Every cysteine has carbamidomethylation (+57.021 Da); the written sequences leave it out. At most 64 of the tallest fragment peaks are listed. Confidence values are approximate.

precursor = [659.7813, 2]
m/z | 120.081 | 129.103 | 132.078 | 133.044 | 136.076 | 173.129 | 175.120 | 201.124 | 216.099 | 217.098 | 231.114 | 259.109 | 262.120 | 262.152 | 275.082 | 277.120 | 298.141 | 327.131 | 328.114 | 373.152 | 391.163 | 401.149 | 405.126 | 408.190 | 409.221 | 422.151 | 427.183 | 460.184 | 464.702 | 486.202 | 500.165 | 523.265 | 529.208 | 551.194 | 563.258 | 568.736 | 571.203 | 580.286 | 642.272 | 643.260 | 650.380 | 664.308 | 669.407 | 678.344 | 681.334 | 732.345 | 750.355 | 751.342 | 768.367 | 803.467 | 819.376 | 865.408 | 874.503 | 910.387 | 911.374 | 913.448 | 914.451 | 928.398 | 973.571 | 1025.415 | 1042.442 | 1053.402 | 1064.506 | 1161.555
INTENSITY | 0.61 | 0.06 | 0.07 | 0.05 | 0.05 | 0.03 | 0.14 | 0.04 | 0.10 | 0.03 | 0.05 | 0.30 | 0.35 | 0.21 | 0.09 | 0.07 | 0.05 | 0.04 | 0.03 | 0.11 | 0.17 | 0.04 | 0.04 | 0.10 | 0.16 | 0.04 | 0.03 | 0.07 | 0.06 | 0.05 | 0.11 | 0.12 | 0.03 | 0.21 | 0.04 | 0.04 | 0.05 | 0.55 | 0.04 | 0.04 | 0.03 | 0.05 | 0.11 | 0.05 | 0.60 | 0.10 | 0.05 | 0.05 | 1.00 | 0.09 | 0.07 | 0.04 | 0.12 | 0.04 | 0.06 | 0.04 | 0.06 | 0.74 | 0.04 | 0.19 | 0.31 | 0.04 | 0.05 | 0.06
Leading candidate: [Acetyl]-SFNCSTGNFSR
Estimated confidence: 99%
Mods: acetylation on the N-terminus; Elemental formula: C54H79N17O20S; Calculated monoisotopic mass: 1317.5408 Da; Precursor mass error: +5.5 ppm; Explained intensity: 75%; Bonds covered: 9 of 10; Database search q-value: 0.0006; Order not shown by the fragments: S1-F2
Interpreted peaks: 120.081 immonium F | 133.044 immonium C(cam) | 175.120 y1 | 259.109 b2-H2O | 262.120 int FN | 262.152 y2 | 275.082 int NC | 277.120 b2 | 373.152 b3-H2O | 391.163 b3 | 409.221 y3 | 422.151 int FNC | 464.702 y8²⁺ | 523.265 y4 | 551.194 b4 | 563.258 y5-NH3 | 580.286 y5 | 664.308 y6-NH3 | 681.334 y6 | 750.355 y7-H2O | 751.342 y7-NH3 | 768.367 y7 | 910.387 y8-H2O | 911.374 y8-NH3 | 928.398 y8 | 1025.415 y9-NH3 | 1042.442 y9

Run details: Protease: trypsin. Note that the data were acquired on Orbitrap Fusion Lumos with HCD fragmentation.